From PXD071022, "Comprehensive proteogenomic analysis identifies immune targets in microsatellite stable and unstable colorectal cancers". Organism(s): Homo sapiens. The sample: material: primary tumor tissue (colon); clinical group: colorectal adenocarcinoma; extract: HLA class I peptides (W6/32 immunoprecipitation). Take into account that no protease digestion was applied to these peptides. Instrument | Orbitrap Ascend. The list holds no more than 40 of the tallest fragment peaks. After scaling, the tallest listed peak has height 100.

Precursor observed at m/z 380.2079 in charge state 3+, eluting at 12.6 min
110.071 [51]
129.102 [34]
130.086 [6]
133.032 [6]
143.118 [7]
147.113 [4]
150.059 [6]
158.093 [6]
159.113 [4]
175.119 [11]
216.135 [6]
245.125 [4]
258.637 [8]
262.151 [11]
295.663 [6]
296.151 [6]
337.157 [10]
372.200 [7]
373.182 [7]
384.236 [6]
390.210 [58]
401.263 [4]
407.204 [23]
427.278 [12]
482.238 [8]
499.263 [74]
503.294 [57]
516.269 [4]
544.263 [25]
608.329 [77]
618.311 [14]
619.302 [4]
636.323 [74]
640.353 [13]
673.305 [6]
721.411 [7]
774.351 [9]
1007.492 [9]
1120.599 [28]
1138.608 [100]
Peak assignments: parent at 1138.608; a(5) at 608.329; b(5) at 636.323; b(4) at 499.263; y(3) at 390.210; y(4) at 503.294; H immonium at 110.071; b(5)-H2O at 618.311; y(5) at 640.353; y(1) at 175.119; y(2) at 262.151; b(4)-NH3 at 482.238; y(3)-NH3 at 373.182; y(3)-H2O at 372.200; b(3) at 384.236; y(1)-NH3 at 158.093; y(2)-NH3 at 245.125
Top hit: RVQDHIQSR
How sure: 99%
Modified residues: none
Molecular formula: C46H79N19O15
Cleavages seen: 6 of 8
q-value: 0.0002
Likely also present: RSYHETSKM/3 at m/z 380.18, with y(1) at 150.059; b(3) at 407.204; b(4) at 544.263; b(5) at 673.305; b(6) at 774.351